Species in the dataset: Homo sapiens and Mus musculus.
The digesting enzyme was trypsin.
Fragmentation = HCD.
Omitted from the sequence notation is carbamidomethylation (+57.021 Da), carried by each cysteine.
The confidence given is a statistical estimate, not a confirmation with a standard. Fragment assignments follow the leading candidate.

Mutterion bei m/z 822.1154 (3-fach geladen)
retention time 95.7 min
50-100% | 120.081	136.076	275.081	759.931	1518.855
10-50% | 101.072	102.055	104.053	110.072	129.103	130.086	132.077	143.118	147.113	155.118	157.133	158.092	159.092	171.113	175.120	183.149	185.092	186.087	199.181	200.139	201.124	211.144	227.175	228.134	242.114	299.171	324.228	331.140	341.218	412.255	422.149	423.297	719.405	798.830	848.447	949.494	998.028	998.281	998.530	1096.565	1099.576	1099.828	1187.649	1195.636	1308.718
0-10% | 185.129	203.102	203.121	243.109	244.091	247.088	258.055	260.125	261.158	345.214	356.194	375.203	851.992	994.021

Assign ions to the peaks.
102.055: imm. E
120.081: imm. F
129.103: y1-H2O
130.086: y1-NH3
147.113: y1
247.088: a2
258.055: b2-NH3
275.081: b2
299.171: NLA internal
324.228: IPI internal
341.218: LNL internal
375.203: FLN internal
412.255: LNLA internal
422.149: b3
423.297: PIIV internal
719.405: y6
759.931: y13(2+)
848.447: y7
851.992: y15(2+)
949.494: y8
1096.565: y9
1195.636: y10
1308.718: y11
1518.855: y13

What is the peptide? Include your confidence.
NCFLNLAIPIIVFTETSEVRK
Confidence: 99%

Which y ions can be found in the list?
y1, y6, y7, y8, y9, y10, y11, y13 and y15.

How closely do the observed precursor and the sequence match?
theoretical_mz=822.1138; error=+1.9 ppm.